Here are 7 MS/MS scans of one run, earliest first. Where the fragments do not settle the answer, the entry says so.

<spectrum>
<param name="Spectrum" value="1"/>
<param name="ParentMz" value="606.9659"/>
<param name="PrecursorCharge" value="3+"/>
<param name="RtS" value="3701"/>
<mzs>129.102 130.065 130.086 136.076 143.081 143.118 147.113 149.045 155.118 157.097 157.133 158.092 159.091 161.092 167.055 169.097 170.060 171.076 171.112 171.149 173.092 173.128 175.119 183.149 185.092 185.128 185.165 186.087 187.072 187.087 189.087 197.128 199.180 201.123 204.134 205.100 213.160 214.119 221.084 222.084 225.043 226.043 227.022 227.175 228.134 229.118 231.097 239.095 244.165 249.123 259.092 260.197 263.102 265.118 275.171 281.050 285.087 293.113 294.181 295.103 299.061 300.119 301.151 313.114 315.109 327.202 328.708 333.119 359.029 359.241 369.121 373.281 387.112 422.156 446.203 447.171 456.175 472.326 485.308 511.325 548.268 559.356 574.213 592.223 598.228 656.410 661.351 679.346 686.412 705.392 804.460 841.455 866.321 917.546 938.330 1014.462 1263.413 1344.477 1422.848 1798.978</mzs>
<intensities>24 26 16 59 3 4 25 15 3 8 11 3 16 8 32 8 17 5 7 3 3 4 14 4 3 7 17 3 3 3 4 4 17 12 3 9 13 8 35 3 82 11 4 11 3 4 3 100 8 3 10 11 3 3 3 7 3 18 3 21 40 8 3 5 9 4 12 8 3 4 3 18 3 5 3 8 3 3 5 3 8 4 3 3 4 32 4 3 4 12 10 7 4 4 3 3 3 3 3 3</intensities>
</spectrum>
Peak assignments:
147.113  y1 +K
260.197  y2 +L
373.281  y3 +L
705.392  y5 +NW(diox)
804.460  y6 +V
917.546  y7 +L
189.087  b2 +ST
447.171  b4 +EE
129.102  y1-H2O
130.086  y1-NH3
171.076  b2-H2O
300.119  b3-H2O
592.223  b5-H2O
161.092  a2
136.076  Y immonium
159.091  W immonium
ID: STEEYYELVNW(diox)LLK
Match confidence: toss-up

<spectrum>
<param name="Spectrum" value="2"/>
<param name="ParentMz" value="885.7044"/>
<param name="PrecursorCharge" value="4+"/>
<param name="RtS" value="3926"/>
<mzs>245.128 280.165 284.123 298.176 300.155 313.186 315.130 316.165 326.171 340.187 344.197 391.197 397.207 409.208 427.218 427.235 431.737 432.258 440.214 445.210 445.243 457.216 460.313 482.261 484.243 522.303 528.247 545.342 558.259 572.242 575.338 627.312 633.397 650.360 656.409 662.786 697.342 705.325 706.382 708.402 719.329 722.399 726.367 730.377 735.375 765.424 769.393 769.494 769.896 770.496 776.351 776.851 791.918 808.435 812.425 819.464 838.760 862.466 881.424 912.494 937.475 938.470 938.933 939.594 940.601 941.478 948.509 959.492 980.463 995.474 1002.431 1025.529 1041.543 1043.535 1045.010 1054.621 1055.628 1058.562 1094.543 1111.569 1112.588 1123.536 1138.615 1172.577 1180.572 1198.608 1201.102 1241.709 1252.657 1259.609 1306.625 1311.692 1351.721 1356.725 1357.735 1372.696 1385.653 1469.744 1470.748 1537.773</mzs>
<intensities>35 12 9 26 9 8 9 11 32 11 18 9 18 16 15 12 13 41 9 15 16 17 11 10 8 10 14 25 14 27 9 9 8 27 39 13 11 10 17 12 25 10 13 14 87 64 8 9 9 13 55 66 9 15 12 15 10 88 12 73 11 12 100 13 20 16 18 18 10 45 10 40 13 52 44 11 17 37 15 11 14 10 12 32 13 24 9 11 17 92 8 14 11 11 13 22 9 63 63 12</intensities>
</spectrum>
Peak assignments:
862.466  y8
431.737  y8²⁺
1025.529  y9 +Y
1138.615  y10 +L
1252.657  y11 +N
1351.721  y12 +V
457.216  b4
572.242  b5 +D
1002.431  b9
662.786  b12²⁺ +QHG
719.329  b13²⁺ +I
776.351  b14²⁺ +N
881.424  b16²⁺ +PI
938.933  b17²⁺ +D
995.474  b18²⁺ +I
1045.010  b19²⁺ +V
1094.543  b20²⁺ +V
1201.102  b22²⁺ +VN
838.760  b23³⁺ +L
313.186  VVN internal
316.165  PFA internal
326.171  PID internal
391.197  NLY internal
440.214  NPID internal
445.210  PFAE internal
776.851  b14²⁺ isotope
ID: RGQDDGIMEQHGINPIDIVVVNLYPFAETVAK selected as M+1
Match confidence: near certain
Chemical formula: C157H248N42O49S

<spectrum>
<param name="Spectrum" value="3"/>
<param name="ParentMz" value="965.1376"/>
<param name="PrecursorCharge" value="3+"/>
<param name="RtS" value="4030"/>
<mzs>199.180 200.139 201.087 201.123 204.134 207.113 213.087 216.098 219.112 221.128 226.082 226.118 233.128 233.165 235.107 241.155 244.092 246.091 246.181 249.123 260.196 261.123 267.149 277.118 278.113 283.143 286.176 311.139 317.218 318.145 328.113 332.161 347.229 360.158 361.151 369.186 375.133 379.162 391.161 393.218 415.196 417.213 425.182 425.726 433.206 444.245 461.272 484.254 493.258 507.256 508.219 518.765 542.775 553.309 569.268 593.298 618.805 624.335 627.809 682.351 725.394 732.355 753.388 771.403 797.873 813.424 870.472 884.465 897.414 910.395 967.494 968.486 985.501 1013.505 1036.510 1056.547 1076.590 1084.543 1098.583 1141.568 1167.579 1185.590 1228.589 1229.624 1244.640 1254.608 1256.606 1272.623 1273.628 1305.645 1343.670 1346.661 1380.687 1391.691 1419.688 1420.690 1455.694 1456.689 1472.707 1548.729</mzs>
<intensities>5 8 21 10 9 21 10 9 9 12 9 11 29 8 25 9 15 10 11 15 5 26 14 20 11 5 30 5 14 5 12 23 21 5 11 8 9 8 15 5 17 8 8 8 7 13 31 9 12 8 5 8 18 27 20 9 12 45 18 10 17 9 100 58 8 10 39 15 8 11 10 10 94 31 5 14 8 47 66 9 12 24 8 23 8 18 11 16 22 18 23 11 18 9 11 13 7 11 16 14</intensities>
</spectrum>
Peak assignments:
246.181  y2 +VK
347.229  y3 +T
461.272  y4 +N
624.335  y5 +Y
771.403  y6 +F
870.472  y7 +V
985.501  y8 +D
493.258  y8²⁺
1098.583  y9 +L
1229.624  y10 +M
1343.670  y11 +N
1472.707  y12 +E
201.087  b2 +AE
569.268  b5 +PDR
682.351  b6 +I
753.388  b7 +A
425.726  b8²⁺ +P
1013.505  b9 +Y
507.256  b9²⁺
1084.543  b10 +A
542.775  b10²⁺
1185.590  b11 +T
593.298  b11²⁺
1272.623  b12 +S
1419.688  b13 +F
1548.729  b14 +E
897.414  b16²⁺ +NM
444.245  y4-NH3
967.494  y8-H2O
1455.694  y12-NH3
417.213  b8-NH3²⁺
1167.579  b11-H2O
1254.608  b12-H2O
627.809  b12-H2O²⁺
725.394  a7
1056.547  a10
1391.691  a13
201.123  TV internal
207.113  YA-CO internal
213.087  PD internal
216.098  NT internal
226.082  EN-H2O internal
233.128  PY-CO internal
235.107  YA internal
244.092  EN internal
246.091  NM internal
249.123  FE-CO internal
261.123  PY internal
277.118  FE internal
278.113  YN internal
283.143  FY-CO internal
311.139  FY internal
332.161  APY internal
360.158  MLD internal
361.151  YNT-H2O internal
369.186  PDR internal
375.133  ENM internal
379.162  YNT internal
391.161  FEN internal
425.182  FYN internal
433.206  PYAT internal
553.309  PDRIA internal
1273.628  b12 isotope
1420.690  b13 isotope
1456.689  y12-NH3 isotope
ID: AEPDRIAPYATSFENMLDVFYNTVK selected as M+2
Match confidence: near certain
Chemical formula: C131H195N31O41S

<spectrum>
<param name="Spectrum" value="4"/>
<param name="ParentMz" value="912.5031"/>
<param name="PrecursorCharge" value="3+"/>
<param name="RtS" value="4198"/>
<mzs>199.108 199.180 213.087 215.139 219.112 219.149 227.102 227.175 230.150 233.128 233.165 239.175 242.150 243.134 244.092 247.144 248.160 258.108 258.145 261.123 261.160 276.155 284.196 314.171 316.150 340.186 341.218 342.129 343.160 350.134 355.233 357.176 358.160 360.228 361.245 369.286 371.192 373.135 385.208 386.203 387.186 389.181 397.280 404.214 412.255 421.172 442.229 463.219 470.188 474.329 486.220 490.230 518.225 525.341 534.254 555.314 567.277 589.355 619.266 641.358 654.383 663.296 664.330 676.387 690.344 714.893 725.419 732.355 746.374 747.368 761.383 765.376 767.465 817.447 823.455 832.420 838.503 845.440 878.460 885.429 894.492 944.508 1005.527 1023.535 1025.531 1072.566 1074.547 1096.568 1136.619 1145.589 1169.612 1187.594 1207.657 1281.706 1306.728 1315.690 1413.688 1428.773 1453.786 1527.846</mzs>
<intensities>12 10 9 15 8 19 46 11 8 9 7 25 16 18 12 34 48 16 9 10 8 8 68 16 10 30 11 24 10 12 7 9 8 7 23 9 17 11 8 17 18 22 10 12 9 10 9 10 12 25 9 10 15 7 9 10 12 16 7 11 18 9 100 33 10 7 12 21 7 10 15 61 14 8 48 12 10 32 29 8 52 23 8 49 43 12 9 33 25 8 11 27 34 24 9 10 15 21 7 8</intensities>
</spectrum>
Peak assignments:
248.160  y2 +TK
361.245  y3 +I
474.329  y4 +L
589.355  y5 +D
676.387  y6 +S
823.455  y7 +F
894.492  y8 +A
1023.535  y9 +E
1136.619  y10 +L
1207.657  y11 +A
1306.728  y12 +V
1453.786  y13 +F
1169.612  y22²⁺
284.196  b3 +LAV
397.280  b4 +L
525.341  b6 +GA
654.383  b7 +E
767.465  b8 +L
838.503  b9 +A
1281.706  b13
641.358  b13²⁺
1428.773  b14 +F
714.893  b14²⁺
1527.846  b15 +V
230.150  y2-H2O
1005.527  y9-H2O
1096.568  y20-H2O²⁺
369.286  a4
242.150  LGA internal
258.108  GAE internal
314.171  AEL internal
316.150  SDL internal
341.218  AVLG internal
350.134  FSD internal
371.192  LGAE internal
385.208  AELA internal
386.203  AADK internal
421.172  AFSD internal
463.219  FSDL internal
ID: LAVLGAELAADKEFVALEAFSDLITK selected as M+1
Match confidence: near certain
Chemical formula: C126H204N28O39

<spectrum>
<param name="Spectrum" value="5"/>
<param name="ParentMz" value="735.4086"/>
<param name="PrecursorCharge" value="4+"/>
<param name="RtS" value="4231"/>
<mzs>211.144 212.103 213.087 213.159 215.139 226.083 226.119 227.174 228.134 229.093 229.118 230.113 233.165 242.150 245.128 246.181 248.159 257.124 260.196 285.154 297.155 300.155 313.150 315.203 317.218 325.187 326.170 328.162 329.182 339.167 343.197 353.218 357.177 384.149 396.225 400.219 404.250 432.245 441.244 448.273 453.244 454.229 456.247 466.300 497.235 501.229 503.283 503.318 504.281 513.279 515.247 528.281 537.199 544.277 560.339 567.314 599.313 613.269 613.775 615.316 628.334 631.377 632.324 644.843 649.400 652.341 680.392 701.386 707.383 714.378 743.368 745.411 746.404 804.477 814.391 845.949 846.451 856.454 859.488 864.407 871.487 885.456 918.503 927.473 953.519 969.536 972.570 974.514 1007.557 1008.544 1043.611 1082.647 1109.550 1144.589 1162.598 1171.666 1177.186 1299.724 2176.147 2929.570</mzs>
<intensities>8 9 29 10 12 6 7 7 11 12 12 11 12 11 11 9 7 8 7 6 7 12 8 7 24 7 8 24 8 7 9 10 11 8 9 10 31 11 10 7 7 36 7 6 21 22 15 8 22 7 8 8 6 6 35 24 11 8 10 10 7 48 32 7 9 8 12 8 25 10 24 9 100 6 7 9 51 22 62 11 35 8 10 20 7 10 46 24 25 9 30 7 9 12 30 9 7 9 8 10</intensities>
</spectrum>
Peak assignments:
246.181  y2 +VK
317.218  y3 +A
404.250  y4 +S
503.318  y5 +V
560.339  y6 +G
631.377  y7 +A
746.404  y8 +D
859.488  y9 +I
972.570  y10 +L
1043.611  y11 +A
1171.666  y12 +Q
1299.724  y14 +GA
615.316  b6
743.368  b7 +Q
856.454  b8 +I
969.536  b9 +I
1008.544  b10-H2O
212.103  ATG-H2O internal
228.134  IGG internal
229.093  GGN internal
230.113  ATG internal
242.150  LGA internal
257.124  GAQ internal
285.154  NVA internal
300.155  IDA internal
326.170  PDL internal
328.162  GGNV internal
329.182  VATG internal
343.197  ATGL internal
357.177  DLQ internal
454.229  PDLQ internal
567.314  PDLQI internal
680.392  PDLQII internal
ID: AAFPDLQIIGGNVATGLGAQALIDAGVSAVK selected as M+1
Match confidence: near certain
Chemical formula: C131H217N35O41

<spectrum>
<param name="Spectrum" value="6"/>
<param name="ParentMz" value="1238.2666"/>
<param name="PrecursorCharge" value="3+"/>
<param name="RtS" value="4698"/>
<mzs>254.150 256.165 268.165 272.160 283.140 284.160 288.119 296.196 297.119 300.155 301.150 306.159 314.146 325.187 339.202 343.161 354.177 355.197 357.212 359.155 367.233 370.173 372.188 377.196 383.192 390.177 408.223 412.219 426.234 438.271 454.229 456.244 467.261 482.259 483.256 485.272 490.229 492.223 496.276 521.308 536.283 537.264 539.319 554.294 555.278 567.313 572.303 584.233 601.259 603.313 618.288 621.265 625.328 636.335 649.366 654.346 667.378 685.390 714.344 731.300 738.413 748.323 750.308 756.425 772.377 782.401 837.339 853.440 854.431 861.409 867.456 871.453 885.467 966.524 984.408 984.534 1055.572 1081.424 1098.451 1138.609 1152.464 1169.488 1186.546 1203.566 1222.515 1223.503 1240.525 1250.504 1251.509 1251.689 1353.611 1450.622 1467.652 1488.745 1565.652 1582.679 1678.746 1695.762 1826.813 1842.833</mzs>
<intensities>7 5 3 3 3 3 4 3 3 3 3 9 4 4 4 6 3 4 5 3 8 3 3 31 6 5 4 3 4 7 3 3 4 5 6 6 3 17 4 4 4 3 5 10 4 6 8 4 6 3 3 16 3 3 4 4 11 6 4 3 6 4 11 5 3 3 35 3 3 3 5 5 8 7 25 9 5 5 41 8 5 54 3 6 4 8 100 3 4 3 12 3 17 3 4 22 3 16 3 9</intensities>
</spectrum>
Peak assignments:
306.159  y2 +MR
377.196  y3 +A
492.223  y4 +D
621.265  y5 +E
750.308  y6 +E
837.339  y7 +S
984.408  y8 +F
1098.451  y9 +N
1169.488  y10 +A
1240.525  y11 +A
1353.611  y12 +I
1467.652  y13 +N
1582.679  y14 +D
1695.762  y15 +L
1842.833  y16 +F
256.165  b3 +LAA
357.212  b4 +T
485.272  b5 +Q
572.303  b6 +S
685.390  b7 +I
756.425  b8 +A
885.467  b9 +E
984.534  b10 +V
1055.572  b11 +A
1081.424  y9-NH3
1152.464  y10-NH3
1222.515  y11-H2O
1223.503  y11-NH3
1450.622  y13-NH3
1565.652  y14-NH3
1678.746  y15-NH3
339.202  b4-H2O
467.261  b5-H2O
554.294  b6-H2O
555.278  b6-NH3
667.378  b7-H2O
738.413  b8-H2O
867.456  b9-H2O
966.524  b10-H2O
1138.609  b12-H2O
1251.689  b13-H2O
254.150  SIA-H2O internal
272.160  SIA internal
283.140  ATQ-H2O internal
288.119  SAE internal
300.155  AEV internal
301.150  ATQ internal
314.146  ANQ internal
343.161  LDN internal
359.155  SAEA internal
372.188  AATQ internal
390.177  NQF internal
456.244  LDNI internal
490.229  FLDN internal
ID: LAATQSIAEVATLSAEANQFLDNIAANFSEEDAMR selected as M+1
Match confidence: near certain
Chemical formula: C158H251N43O58S

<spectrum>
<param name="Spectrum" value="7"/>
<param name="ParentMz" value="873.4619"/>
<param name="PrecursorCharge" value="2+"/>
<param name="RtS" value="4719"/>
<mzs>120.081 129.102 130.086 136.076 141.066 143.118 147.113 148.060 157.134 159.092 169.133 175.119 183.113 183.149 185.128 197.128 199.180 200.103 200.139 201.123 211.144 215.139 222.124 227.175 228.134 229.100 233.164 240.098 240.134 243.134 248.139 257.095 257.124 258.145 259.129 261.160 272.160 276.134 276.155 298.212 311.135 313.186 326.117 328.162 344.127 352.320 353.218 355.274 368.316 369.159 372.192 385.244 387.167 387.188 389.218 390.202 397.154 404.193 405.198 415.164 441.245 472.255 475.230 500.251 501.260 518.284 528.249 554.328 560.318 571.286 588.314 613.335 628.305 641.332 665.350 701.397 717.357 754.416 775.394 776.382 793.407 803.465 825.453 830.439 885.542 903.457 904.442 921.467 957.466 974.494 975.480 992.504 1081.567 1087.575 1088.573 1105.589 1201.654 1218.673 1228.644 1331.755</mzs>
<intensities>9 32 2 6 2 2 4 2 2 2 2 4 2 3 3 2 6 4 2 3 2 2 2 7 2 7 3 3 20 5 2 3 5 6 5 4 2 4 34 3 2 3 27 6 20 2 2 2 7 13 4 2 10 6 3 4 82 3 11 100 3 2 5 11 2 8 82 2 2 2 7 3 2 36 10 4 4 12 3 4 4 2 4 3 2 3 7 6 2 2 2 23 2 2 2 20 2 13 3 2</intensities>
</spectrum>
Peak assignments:
148.060  y1 +E
276.155  y2 +K
405.198  y3 +E
518.284  y4 +L
665.350  y5 +F
793.407  y6 +Q
921.467  y7 +Q
992.504  y8 +A
1105.589  y9 +L
1218.673  y10 +L
1331.755  y11 +L
257.095  b2 +C(pyrocam)I
344.127  b3 +S
415.164  b4 +A
528.249  b5 +L
641.332  b6 +L
754.416  b7 +L
825.453  b8 +A
1081.567  b10 +QQ
1228.644  b11 +F
258.145  y2-H2O
259.129  y2-NH3
387.188  y3-H2O
501.260  y4-NH3
775.394  y6-H2O
776.382  y6-NH3
903.457  y7-H2O
904.442  y7-NH3
974.494  y8-H2O
975.480  y8-NH3
1087.575  y9-H2O
1201.654  y10-NH3
326.117  b3-H2O
397.154  b4-H2O
229.100  a2
387.167  a4
500.251  a5
613.335  a6
157.134  AL-CO internal
183.113  IS-H2O internal
185.128  AL internal
199.180  LL-CO internal
200.103  AQ internal
201.123  IS internal
215.139  LE-CO internal
227.175  LL internal
233.164  FL-CO internal
243.134  LE internal
248.139  QF-CO internal
257.124  QQ internal
261.160  FL internal
272.160  ISA internal
276.134  QF internal
298.212  ALL internal
313.186  LAQ internal
328.162  AQQ internal
372.192  FLE-H2O internal
385.244  ISAL internal
389.218  QFL internal
390.202  FLE internal
404.193  QQF internal
441.245  LAQQ internal
475.230  AQQF internal
120.081  F immonium
1088.573  y9-H2O isotope
ID: C(pyrocam)ISALLLAQQFLEKE
Match confidence: likely

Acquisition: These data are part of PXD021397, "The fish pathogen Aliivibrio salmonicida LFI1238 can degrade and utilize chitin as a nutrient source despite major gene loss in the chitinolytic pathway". Sample from Aliivibrio salmonicida LFI1238. Sample details: strain: LFI1238; medium: minimal medium with 1% beta-chitin as sole carbon source; time: mid-exponential phase. Proteolysis was carried out with trypsin. For these measurements the instrument was Q Exactive and fragmentation was done by HCD.